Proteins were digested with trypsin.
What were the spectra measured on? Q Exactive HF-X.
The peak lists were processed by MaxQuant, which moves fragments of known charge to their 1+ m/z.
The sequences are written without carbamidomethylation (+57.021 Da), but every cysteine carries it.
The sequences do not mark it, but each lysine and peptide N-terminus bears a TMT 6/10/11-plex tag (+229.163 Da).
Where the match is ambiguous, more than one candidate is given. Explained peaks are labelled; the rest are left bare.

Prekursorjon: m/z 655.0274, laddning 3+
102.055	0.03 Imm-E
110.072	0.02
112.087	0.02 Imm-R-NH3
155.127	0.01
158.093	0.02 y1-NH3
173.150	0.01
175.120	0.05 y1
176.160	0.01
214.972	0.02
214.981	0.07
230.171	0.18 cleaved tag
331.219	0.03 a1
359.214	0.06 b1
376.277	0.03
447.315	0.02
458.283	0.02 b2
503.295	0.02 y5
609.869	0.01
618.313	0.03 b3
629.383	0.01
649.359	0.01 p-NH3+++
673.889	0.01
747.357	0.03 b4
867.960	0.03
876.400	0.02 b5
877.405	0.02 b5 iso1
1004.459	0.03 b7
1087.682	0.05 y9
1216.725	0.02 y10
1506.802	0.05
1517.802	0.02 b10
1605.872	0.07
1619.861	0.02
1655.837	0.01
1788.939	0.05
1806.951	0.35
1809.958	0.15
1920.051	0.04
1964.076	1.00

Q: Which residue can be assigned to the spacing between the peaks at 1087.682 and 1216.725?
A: Measured gap 129.043 versus residue mass 129.043: a match to glutamate (E).

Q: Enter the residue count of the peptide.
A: Its length is 14 residues.

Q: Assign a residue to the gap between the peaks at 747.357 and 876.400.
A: The distance between the peaks is 129.043, which fits the residue mass of glutamate (E), 129.043.

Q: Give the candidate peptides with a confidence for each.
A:
#1 EVCEEAGVKGTLGR	99%

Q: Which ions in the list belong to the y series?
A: y1, y5, y9 and y10.

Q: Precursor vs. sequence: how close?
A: Error -0.3 ppm vs. calculated m/z 655.0276.